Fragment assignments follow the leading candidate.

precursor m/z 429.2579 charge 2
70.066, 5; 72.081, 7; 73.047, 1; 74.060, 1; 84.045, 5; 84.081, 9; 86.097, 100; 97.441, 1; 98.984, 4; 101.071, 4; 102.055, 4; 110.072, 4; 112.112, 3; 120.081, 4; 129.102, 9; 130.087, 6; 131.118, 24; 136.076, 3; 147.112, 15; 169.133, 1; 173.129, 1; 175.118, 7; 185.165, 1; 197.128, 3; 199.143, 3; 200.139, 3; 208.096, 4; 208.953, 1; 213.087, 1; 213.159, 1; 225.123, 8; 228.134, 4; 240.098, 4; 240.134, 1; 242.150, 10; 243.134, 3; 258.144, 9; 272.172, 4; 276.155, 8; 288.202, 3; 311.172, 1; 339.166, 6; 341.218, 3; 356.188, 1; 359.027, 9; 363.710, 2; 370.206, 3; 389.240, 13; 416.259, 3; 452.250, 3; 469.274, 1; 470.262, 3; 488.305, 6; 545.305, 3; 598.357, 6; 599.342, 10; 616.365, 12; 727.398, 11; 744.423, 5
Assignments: 72.08 = imm V, 84.05 = imm E-H2O, 84.08 = imm K-NH3, 86.10 = imm L/I, 101.07 = imm Q, 102.06 = imm E, 129.10 = y_1-H2O, 130.09 = y_1-NH3, 147.11 = y_1, 185.17 = int VL-CO, 200.14 = int QV-CO, 213.16 = int VL, 225.12 = b_2-NH3, 228.13 = int QV, 242.15 = b_2, 243.13 = int LE, 258.14 = y_2-H2O, 276.16 = y_2, 341.22 = int QVL, 363.71 = y_6-H2O²⁺, 370.21 = b_3, 389.24 = y_3, 452.25 = b_4-NH3, 469.27 = b_4, 470.26 = int QVLE, 488.31 = y_4, 598.36 = y_5-H2O, 599.34 = y_5-NH3, 616.37 = y_5, 727.40 = y_6-NH3, 744.42 = y_6
Call: LQQVLEK
P(correct): 0.99
Molecular formula: C38H68N10O12; Theoretical neutral mass: 856.5018 Da; Intensity explained: 73%; Cleavages seen: 6 of 6; From protein: Saccharopine dehydrogenase-like oxidoreductase (Sccpdh, Q8R127); Protein positions: 52-58; Taxon: Mus musculus; Residues the ladder does not order: none

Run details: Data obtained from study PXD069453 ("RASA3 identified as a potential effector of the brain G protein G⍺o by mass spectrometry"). The sample derives from Mus musculus. The sample: material: whole brain lysate immunoprecipitate; treatment: control IgG IP; extract: gel plug in-gel tryptic digest. enzyme=trypsin. These spectra were measured on Q Exactive Plus.